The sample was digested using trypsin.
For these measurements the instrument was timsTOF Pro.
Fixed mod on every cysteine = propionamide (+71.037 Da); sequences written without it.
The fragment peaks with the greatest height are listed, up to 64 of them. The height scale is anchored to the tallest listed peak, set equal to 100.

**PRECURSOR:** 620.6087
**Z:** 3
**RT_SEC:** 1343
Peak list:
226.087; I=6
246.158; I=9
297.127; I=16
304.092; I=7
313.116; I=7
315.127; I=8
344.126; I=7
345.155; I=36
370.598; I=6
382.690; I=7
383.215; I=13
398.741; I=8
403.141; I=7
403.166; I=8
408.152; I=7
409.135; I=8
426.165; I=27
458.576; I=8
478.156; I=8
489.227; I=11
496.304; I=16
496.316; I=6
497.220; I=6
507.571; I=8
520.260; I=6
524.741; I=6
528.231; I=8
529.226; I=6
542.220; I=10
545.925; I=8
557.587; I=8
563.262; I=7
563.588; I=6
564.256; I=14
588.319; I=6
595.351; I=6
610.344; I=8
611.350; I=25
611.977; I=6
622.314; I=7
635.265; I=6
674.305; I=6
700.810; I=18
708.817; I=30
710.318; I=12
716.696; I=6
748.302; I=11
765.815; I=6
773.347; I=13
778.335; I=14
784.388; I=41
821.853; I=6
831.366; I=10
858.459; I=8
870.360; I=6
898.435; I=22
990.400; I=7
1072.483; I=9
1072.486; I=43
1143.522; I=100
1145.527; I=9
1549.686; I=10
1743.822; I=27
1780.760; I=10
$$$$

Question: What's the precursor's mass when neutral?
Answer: It is 1858.804 Da, since (m/z − 1.00728) × 3 gives that value.

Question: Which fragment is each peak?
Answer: 246.158 -> y2, 315.127 -> b3, 383.215 -> y3, 403.141 -> int NCN, 403.166 -> int ECV, 426.165 -> b4-H2O, 496.304 -> y4, 528.231 -> y8-NH3++, 610.344 -> y5, 708.817 -> y11++, 773.347 -> y12++, 784.388 -> y6, 821.853 -> y13-NH3++, 898.435 -> y7, 1072.483 -> y8, 1143.522 -> y9

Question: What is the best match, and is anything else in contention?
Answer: EANECVACNCNLHAR [near certain]

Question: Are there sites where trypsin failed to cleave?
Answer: Missed cleavages: none.

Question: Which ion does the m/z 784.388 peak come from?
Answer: The signal at m/z 784.388 corresponds to y6, namely the last 6 residues (CNLHAR), charge 1+.

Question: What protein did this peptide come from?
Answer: Netrin-1 (NTN1, O95631), residues 334 to 348.

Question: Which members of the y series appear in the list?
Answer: y2, y3, y4, y5, y6, y7, y8, y9, y11 and y12.